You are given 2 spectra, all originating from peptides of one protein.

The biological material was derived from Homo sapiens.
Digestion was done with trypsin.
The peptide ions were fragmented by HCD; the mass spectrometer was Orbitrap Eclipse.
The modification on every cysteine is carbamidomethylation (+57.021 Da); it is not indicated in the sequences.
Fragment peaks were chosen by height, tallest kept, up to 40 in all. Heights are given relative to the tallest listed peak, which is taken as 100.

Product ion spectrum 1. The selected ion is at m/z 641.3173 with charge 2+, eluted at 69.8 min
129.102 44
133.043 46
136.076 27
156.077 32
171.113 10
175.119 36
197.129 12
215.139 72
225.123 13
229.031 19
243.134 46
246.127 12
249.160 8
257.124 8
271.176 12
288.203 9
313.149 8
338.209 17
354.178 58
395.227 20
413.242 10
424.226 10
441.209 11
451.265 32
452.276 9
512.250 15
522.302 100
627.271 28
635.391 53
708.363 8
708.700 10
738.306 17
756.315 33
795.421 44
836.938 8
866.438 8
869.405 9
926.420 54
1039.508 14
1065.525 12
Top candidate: ELLGLEDASPTH (prob. 0.99)
Identified fragments:
| m/z | ion |
|---|---|
| 156.08 | y1 |
| 257.12 | y2 |
| 354.18 | y3 |
| 441.21 | y4 |
| 512.25 | y5 |
| 627.27 | y6 |
| 756.32 | y7 |
| 869.41 | y8 |
| 926.42 | y9 |
| 1039.51 | y10 |
| 243.13 | b2 |
| 413.24 | b4 |
| 738.31 | y7-H2O |
| 225.12 | b2-H2O |
| 338.21 | b3-H2O |
| 395.23 | b4-H2O |
| 215.14 | a2 |
| 171.11 | internal-LG |
Further peaks fit a co-eluting peptide: NSKPVHTTILNPHIHLM[Oxidation]GDESACIAYIR [z=5] - y1 175.12, y2 288.20, y3 451.27, y4 522.30, y5 635.39, y6 795.42

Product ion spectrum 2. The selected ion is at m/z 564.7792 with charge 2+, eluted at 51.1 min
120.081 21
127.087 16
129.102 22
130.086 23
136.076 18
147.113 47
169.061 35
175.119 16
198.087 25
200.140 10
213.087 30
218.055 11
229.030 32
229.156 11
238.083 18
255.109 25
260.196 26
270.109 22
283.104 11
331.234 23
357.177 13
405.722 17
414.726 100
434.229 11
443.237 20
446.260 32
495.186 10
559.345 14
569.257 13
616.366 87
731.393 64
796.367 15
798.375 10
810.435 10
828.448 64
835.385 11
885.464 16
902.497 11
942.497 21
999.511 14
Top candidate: EGGGPDGLDALK (prob. 0.99)
Identified fragments:
| m/z | ion |
|---|---|
| 147.11 | y1 |
| 260.20 | y2 |
| 331.23 | y3 |
| 446.26 | y4 |
| 559.35 | y5 |
| 616.37 | y6 |
| 731.39 | y7 |
| 828.45 | y8 |
| 414.73 | y8 2+ |
| 885.46 | y9 |
| 443.24 | y9 2+ |
| 942.50 | y10 |
| 999.51 | y11 |
| 129.10 | y1-H2O |
| 130.09 | y1-NH3 |
| 810.44 | y8-H2O |
| 405.72 | y8-H2O 2+ |
| 434.23 | y9-H2O 2+ |
| 169.06 | b2-H2O |
| 283.10 | b4-H2O |
| 495.19 | b6-H2O |
| 213.09 | internal-PD |
| 270.11 | internal-GPD |
| 357.18 | internal-GLDA |
| 569.26 | internal-PDGLDA |

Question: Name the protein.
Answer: PiggyBac transposable element-derived protein 5 (PGBD5, Q8N414).

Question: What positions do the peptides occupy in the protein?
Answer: EGGGPDGLDALK (305-316), ELLGLEDASPTH (513-524).

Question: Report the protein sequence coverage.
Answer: That is 24 of 524 residues, so 5%.